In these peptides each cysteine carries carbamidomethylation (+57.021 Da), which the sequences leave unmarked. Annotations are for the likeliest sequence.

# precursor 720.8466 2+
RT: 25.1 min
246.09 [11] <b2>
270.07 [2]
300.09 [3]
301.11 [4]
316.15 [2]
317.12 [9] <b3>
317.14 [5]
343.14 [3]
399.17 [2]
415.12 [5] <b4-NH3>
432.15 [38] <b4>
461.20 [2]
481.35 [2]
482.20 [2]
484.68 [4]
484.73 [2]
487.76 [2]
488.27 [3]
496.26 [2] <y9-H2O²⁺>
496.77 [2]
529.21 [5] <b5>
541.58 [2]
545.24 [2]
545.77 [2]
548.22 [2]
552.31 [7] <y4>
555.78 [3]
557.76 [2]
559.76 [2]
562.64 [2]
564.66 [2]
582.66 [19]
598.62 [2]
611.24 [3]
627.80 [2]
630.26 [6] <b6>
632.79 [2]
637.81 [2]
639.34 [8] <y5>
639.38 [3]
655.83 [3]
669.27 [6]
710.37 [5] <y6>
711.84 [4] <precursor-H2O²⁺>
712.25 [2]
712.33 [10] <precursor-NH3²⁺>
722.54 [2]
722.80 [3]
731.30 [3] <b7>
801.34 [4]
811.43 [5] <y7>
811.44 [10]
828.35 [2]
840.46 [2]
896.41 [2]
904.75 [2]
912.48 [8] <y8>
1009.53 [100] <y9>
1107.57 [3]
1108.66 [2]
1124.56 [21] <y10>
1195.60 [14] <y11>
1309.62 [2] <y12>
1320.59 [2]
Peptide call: MNADPTTASYTIR [99%]
Modifications: none
Formula: C60H97N17O22S
Matched intensity: 66%
Backbone bonds with an ion: 9 of 12
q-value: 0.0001
Source protein: GCN5-related N-acetyltransferase (CCNA_02154, A0A0H3C8C5)
Protein's organism: Caulobacter vibrioides

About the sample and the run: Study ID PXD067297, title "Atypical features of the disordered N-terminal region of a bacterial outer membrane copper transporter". This one is from Caulobacter vibrioides NA1000. Sample conditions: strain: NA1000; medium: PYE. Enzyme used for proteolysis: trypsin. For these measurements the instrument was timsTOF Pro.